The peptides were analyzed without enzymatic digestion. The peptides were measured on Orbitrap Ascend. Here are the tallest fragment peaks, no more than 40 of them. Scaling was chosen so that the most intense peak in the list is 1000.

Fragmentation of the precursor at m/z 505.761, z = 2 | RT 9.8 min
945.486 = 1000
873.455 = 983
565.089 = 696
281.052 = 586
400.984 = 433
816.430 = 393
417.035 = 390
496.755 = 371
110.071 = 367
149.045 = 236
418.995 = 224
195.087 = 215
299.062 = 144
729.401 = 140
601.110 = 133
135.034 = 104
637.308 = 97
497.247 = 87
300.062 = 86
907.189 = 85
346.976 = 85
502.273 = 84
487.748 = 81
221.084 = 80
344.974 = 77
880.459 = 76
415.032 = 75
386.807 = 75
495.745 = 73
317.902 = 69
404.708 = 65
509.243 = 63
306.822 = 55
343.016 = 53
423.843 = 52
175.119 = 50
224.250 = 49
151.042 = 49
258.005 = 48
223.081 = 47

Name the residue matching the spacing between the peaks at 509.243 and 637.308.
The step is 128.065; glutamine (Q) has residue mass 128.059 and matches it.

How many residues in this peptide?
Its length is 9 residues.

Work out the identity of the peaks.
175.119 is y1 +R, 502.273 is y4 +QQA, 729.401 is y6 +NI, 816.430 is y7 +S, 873.455 is y8 +G, 195.087 is b2 +HG, 509.243 is b5 +SNI, 637.308 is b6 +Q, 496.755 is prec-H2O++, 497.247 is prec-NH3++, 110.071 is imm. H

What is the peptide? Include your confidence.
HGSNIQQAR, probability 99%

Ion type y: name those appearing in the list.
y1, y4, y6, y7 and y8.

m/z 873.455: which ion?
The m/z 873.455 peak is y8, meaning the last 8 residues (GSNIQQAR), charge 1+.

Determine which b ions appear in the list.
b2, b5 and b6.